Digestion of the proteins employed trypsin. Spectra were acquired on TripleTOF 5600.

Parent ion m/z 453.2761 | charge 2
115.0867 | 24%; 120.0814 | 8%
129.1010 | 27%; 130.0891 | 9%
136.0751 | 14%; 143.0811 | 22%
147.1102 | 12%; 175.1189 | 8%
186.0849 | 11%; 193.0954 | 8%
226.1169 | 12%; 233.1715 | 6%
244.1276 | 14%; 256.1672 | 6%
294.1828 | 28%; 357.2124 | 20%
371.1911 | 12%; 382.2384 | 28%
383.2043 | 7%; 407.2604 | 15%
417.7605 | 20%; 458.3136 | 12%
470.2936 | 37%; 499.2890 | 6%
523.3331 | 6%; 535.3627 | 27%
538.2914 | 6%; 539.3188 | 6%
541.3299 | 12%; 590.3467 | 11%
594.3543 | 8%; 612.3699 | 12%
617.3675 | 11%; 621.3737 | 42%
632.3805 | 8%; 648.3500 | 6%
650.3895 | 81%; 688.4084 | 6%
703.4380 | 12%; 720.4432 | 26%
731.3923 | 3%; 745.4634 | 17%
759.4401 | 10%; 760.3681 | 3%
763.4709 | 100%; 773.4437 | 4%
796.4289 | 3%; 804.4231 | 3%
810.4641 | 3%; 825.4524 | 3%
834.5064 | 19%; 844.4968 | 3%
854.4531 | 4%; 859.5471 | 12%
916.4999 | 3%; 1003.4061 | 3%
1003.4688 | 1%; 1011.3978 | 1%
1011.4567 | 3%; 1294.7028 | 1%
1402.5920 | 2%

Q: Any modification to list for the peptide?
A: No, there is none to report.

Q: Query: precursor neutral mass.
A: A neutral mass of 904.538 Da follows from (m/z − 1.00728) × 2.

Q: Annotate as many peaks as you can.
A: {"y1 +K": 147.1102, "y2 +F": 294.1828, "y3 +I": 407.2604, "y4 +K": 535.3627, "y5 +D": 650.3895, "y6 +L": 763.4709, "y6 2+": 382.2384, "y7 +A": 834.5064, "y7 2+": 417.7605, "b2 +AA": 143.0811, "b3 +L": 256.1672, "b4 +D": 371.1911, "b5 +K": 499.2890, "b6 +I": 612.3699, "b7 +F": 759.4401, "y1-H2O": 129.1010, "y5-H2O": 632.3805, "y6-H2O": 745.4634, "b6-H2O": 594.3543, "a2": 115.0867, "internal DK": 244.1276, "internal LDK": 357.2124, "internal LDKI": 470.2936, "imm(F)": 120.0814}

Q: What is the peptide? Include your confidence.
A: AALDKIFK
Confidence: 99%

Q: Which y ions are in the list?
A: y1, y2, y3, y4, y5, y6 and y7.

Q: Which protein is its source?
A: Ictacalcin (LOC109105905, A0A8C1NVJ5), residues 126 to 133 (shared; other genes: 6).

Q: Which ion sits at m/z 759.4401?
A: That's b7 at m/z 759.4401, in other words the first 7 residues (AALDKIF), charge 1+.

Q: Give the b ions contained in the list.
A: b2, b3, b4, b5, b6 and b7.